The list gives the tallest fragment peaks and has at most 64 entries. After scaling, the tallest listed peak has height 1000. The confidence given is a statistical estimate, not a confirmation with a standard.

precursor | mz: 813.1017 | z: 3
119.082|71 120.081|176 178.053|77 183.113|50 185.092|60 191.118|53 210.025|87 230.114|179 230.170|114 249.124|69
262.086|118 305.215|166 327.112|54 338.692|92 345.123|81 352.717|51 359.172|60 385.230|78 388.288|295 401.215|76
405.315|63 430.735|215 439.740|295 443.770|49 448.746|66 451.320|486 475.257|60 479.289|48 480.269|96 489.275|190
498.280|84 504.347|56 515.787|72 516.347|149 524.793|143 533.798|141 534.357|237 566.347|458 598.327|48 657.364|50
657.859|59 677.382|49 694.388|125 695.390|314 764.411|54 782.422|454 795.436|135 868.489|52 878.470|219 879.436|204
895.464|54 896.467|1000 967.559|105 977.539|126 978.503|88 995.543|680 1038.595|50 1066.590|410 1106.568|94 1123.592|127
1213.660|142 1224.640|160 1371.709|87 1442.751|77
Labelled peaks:
m/z 120.081: imm(F)
m/z 230.114: TQ internal
m/z 249.124: FT internal
m/z 262.086: TC[Carbamidomethyl] internal
m/z 305.215: whole tag
m/z 338.692: b3-H2O++
m/z 405.315: a1
m/z 439.740: b5-H2O++
m/z 448.746: b5++
m/z 451.320: y1
m/z 489.275: b6-H2O++
m/z 498.280: b6++
m/z 516.347: b2-H2O
m/z 524.793: b7-H2O++
m/z 533.798: b7++
m/z 534.357: b2
m/z 566.347: y2
m/z 598.327: b8-H2O++
m/z 657.859: b9++
m/z 677.382: y3-H2O
m/z 694.388: b3
m/z 695.390: y3
m/z 764.411: y4-H2O
m/z 782.422: y4
m/z 795.436: b4
m/z 878.470: b5-H2O
m/z 879.436: y5-NH3
m/z 977.539: b6-H2O
m/z 978.503: y6-NH3
m/z 1038.595: a7
m/z 1066.590: b7
m/z 1106.568: y7-NH3
m/z 1123.592: y7
m/z 1213.660: b8
m/z 1224.640: y8
m/z 1371.709: y9
Putative IDs:
* K[TMTpro]TC[Carbamidomethyl]TTVAFTQVNSEDK[TMTpro]: 85%
* [TMTpro]-KTC[Carbamidomethyl]TTVAFTQVNSEDK[TMTpro]: 15%
The doubt is over which residue is modified.
Modifications: a TMTpro tag on K1, carbamidomethylation on C3 and a TMTpro tag on K16; Molecular formula: C92[13C]14H175N23[15N]4O35S; Theoretical neutral mass: 2436.2816 Da; Bonds covered: 12 of 15; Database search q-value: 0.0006; Protein: Large ribosomal subunit protein eL8 (Rpl7a, P12970); Protein positions: 197-212; Observed mass: 2436.283 Da

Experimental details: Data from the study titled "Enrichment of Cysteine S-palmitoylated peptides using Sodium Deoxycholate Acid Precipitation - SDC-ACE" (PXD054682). The study's record names Acyrthosiphon pisum and Mus musculus. The protease used was trypsin. Precursors were fragmented using HCD.